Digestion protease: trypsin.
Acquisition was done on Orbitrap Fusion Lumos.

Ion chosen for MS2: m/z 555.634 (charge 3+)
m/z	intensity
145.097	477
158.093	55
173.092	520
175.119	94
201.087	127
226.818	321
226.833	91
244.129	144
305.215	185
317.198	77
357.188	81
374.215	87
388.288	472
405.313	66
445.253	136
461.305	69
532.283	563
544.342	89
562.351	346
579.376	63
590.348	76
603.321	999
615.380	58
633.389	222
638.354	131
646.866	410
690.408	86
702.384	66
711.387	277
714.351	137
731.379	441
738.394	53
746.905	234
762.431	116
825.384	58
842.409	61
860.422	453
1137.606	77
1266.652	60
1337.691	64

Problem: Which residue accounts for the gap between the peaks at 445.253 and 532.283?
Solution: The gap amounts to 87.030; the matching residue is serine (S) at residue mass 87.032.

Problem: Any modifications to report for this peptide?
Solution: Modified: yes (a TMTpro tag on K5).

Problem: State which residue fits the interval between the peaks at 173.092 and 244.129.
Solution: The residue matching the gap of 71.037 is alanine (A), residue mass 71.037.

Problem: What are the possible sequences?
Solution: TAAEK(tmtpro)EQASAQAR [99%]

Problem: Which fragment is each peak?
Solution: 175.119 is y1, 374.215 is y3, 445.253 is y4, 532.283 is y5, 603.321 is y6, 731.379 is y7, 860.422 is y8, 646.866 is y9²⁺, 711.387 is y10²⁺, 746.905 is y11²⁺, 173.092 is b2, 244.129 is b3, 158.093 is y1-NH3, 357.188 is y3-NH3, 714.351 is y7-NH3, 842.409 is y8-H2O, 638.354 is y9-NH3²⁺, 702.384 is y10-H2O²⁺, 738.394 is y11-NH3²⁺, 145.097 is a2, 201.087 is internal AE, 544.342 is internal EK(tmtpro)-H2O, 562.351 is internal EK(tmtpro), 615.380 is internal AEK(tmtpro)-H2O, 633.389 is internal AEK(tmtpro), 690.408 is internal K(tmtpro)EQ, 762.431 is internal AEK(tmtpro)E, 305.215 is whole tag